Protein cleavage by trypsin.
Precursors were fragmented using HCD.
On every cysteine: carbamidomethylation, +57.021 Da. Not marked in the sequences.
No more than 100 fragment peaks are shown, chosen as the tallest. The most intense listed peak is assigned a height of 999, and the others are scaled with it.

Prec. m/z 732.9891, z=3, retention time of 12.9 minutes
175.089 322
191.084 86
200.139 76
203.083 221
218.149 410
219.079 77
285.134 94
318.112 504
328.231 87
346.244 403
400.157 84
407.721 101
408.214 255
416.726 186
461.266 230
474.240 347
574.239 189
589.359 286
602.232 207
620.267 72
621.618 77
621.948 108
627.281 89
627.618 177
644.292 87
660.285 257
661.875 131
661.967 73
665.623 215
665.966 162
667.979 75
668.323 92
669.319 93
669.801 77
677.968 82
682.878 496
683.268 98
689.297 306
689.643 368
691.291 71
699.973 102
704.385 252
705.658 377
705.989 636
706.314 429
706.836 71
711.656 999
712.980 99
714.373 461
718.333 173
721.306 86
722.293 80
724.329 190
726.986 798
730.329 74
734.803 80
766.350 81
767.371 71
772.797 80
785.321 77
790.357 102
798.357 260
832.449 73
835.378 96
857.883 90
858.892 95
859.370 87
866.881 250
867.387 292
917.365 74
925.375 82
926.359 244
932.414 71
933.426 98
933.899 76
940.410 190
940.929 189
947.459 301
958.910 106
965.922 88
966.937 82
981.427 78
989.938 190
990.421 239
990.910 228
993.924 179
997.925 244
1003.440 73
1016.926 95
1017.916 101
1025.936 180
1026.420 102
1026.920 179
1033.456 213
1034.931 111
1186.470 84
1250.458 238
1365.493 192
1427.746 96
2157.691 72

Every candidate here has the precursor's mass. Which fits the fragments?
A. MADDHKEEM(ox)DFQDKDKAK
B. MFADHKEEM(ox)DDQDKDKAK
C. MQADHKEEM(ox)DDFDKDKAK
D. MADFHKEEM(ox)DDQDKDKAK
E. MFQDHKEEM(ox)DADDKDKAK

D; MADFHKEEM(ox)DDQDKDKAK. The b and y ions that match come to 17 for A, 21 for B, 10 for C, 25 for D and 9 for E.

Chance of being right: 0.99
Peak labels:
- 218.149: y2
- 346.244: y3
- 461.266: y4
- 589.359: y5
- 704.385: y6
- 832.449: y7
- 416.726: y7++
- 947.459: y8
- 474.240: y8++
- 669.801: y11++
- 798.357: y13++
- 866.881: y14++
- 940.410: y15++
- 627.281: y15+++
- 997.925: y16++
- 665.623: y16+++
- 1033.456: y17++
- 203.083: b2
- 318.112: b3
- 602.232: b5
- 730.329: b6
- 859.370: b7
- 1250.458: b10
- 1365.493: b11
- 683.268: b11++
- 926.359: b15++
- 990.421: b16++
- 1025.936: b17++
- 200.139: y2-H2O
- 328.231: y3-H2O
- 407.721: y7-H2O++
- 408.214: y7-NH3++
- 857.883: y14-H2O++
- 1186.470: b10-CH4SO
- 917.365: b15-H2O++
- 1016.926: b17-H2O++
- 175.089: a2
- 574.239: a5
- 711.656: prec-CH4SO+++
- 726.986: prec-H2O+++
- 285.134: int(FH)
- 400.157: int(DFH)
- 627.618: y15+++ M+1
- 867.387: y14++ M+1